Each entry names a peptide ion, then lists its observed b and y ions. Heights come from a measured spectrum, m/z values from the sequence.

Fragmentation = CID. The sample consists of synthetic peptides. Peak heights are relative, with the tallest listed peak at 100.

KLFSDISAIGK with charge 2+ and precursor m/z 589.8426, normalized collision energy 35
204.134 | 9 = y2
242.186 | 13 = b2
296.160 | 2 = b5++
317.218 | 11 = y3
352.703 | 1 = b6++
388.255 | 3 = y4
389.255 | 7 = b3
396.219 | 8 = b7++
469.253 | 1 = y9++
475.287 | 19 = y5
476.287 | 86 = b4
488.279 | 1 = b9++
516.790 | 2 = b10++
703.398 | 9 = y7
704.398 | 7 = b6
790.430 | 41 = y8
791.430 | 17 = b7
862.467 | 14 = b8
937.499 | 100 = y9
975.551 | 37 = b9
1032.572 | 12 = b10
1050.583 | 82 = y10

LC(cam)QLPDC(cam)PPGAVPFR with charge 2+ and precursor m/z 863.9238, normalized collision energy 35
274.122 | 3 = b2
322.187 | 1 = y2
372.214 | 1 = y7++
402.181 | 17 = b3
419.240 | 29 = y3
515.265 | 22 = b4
518.309 | 10 = y4
558.269 | 1 = y10++
589.346 | 1 = y5
606.795 | 4 = y11++
612.317 | 1 = b5
646.367 | 1 = y6
663.337 | 2 = y12++
727.344 | 13 = b6
727.366 | 13 = y13++
743.420 | 3 = y7
807.382 | 4 = y14++
840.473 | 29 = y8
887.375 | 12 = b7
984.428 | 2 = b8
1000.503 | 13 = y9
1081.480 | 1 = b9
1115.530 | 3 = y10
1138.502 | 1 = b10
1209.539 | 8 = b11
1212.583 | 100 = y11
1308.608 | 35 = b12
1325.667 | 9 = y12
1405.660 | 1 = b13
1453.726 | 3 = y13
1552.729 | 1 = b14

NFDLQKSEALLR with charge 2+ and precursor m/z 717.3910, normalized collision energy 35
262.119 | 18 = b2
288.203 | 6 = y2
377.146 | 31 = b3
401.287 | 7 = y3
408.751 | 2 = y7++
472.324 | 26 = y4
490.230 | 13 = b4
517.251 | 1 = b9++
529.322 | 21 = y9++
573.793 | 2 = b10++
586.835 | 38 = y10++
601.367 | 22 = y5
618.288 | 12 = b5
660.370 | 25 = y11++
688.399 | 100 = y6
746.383 | 2 = b6
816.494 | 73 = y7
833.415 | 4 = b7
944.552 | 58 = y8
962.458 | 9 = b8
1033.495 | 4 = b9
1057.636 | 25 = y9
1146.579 | 5 = b10
1172.663 | 24 = y10
1259.663 | 8 = b11

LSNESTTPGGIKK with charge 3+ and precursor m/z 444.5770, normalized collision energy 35
138.108 | 1 = y2++
147.113 | 2 = y1
201.123 | 14 = b2
223.160 | 1 = y4++
275.208 | 1 = y2
300.197 | 27 = y6++
315.166 | 2 = b3
350.721 | 5 = y7++
388.292 | 1 = y3
401.245 | 4 = y8++
444.209 | 1 = b4
444.761 | 1 = y9++
445.313 | 1 = y4
502.335 | 4 = y5
509.282 | 7 = y10++
531.241 | 1 = b5
566.304 | 72 = y11++
593.309 | 2 = b12++
599.388 | 25 = y6
609.820 | 100 = y12++
632.289 | 1 = b6
700.435 | 2 = y7
733.336 | 2 = b7
801.483 | 1 = y8
830.389 | 1 = b8
888.515 | 2 = y9
944.432 | 1 = b10
1017.557 | 1 = y10
1057.516 | 1 = b11

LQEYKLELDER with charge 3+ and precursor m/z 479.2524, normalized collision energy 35
175.119 | 5 = y1
210.098 | 1 = y3++
242.150 | 26 = b2
266.640 | 2 = y4++
304.162 | 30 = y2
331.161 | 1 = y5++
371.193 | 7 = b3
387.703 | 3 = y6++
388.221 | 2 = b6++
419.188 | 7 = y3
451.751 | 7 = y7++
452.742 | 7 = b7++
509.284 | 2 = b8++
532.273 | 10 = y4
533.282 | 24 = y8++
534.256 | 14 = b4
566.798 | 18 = b9++
597.804 | 100 = y9++
631.319 | 2 = b10++
661.833 | 25 = y10++
662.351 | 21 = b5
774.399 | 5 = y6
775.435 | 2 = b6
902.494 | 1 = y7
904.477 | 1 = b7
1017.562 | 1 = b8
1065.557 | 1 = y8
1132.589 | 1 = b9

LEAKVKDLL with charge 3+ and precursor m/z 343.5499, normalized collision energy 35
132.102 | 10 = y1
221.637 | 1 = b4++
243.134 | 23 = b2
245.186 | 3 = y2
271.171 | 2 = b5++
294.192 | 6 = y5++
314.171 | 3 = b3
335.218 | 2 = b6++
358.239 | 2 = y6++
360.213 | 1 = y3
392.732 | 4 = b7++
393.758 | 85 = y7++
442.266 | 2 = b4
449.274 | 100 = b8++
458.279 | 57 = y8++
488.308 | 4 = y4
541.334 | 1 = b5
587.376 | 5 = y5
669.429 | 1 = b6
715.471 | 1 = y6
784.456 | 1 = b7
786.508 | 1 = y7

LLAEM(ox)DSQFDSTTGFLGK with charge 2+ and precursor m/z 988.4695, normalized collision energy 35
298.213 | 1 = b3
317.218 | 9 = y3
427.255 | 3 = b4
463.235 | 8 = y9++
464.287 | 14 = y4
521.308 | 32 = y5
574.291 | 9 = b5
600.798 | 2 = y11++
622.356 | 35 = y6
644.314 | 2 = y12++
689.317 | 17 = b6
723.404 | 23 = y7
775.346 | 9 = y14++
776.349 | 9 = b7
810.436 | 65 = y8
839.867 | 38 = y15++
875.385 | 90 = y16++
904.408 | 30 = b8
925.463 | 89 = y9
931.927 | 19 = y17++
1051.476 | 27 = b9
1072.531 | 100 = y10
1166.503 | 33 = b10
1200.589 | 25 = y11
1253.535 | 4 = b11
1287.622 | 38 = y12
1354.583 | 12 = b12
1402.649 | 31 = y13
1455.631 | 14 = b13
1512.652 | 3 = b14
1549.684 | 22 = y14
1659.721 | 26 = b15
1678.726 | 2 = y15
1749.764 | 7 = y16
1772.805 | 26 = b16

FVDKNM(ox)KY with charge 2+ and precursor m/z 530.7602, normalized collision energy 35
182.081 | 9 = y1
247.144 | 39 = b2
286.131 | 1 = y4++
310.176 | 8 = y2
350.178 | 5 = y5++
362.171 | 14 = b3
376.176 | 7 = b6++
407.692 | 60 = y6++
440.223 | 56 = b7++
457.212 | 22 = y3
457.226 | 22 = y7++
490.266 | 30 = b4
571.254 | 18 = y4
604.309 | 6 = b5
699.349 | 23 = y5
751.344 | 20 = b6
814.376 | 100 = y6
879.439 | 14 = b7
913.445 | 3 = y7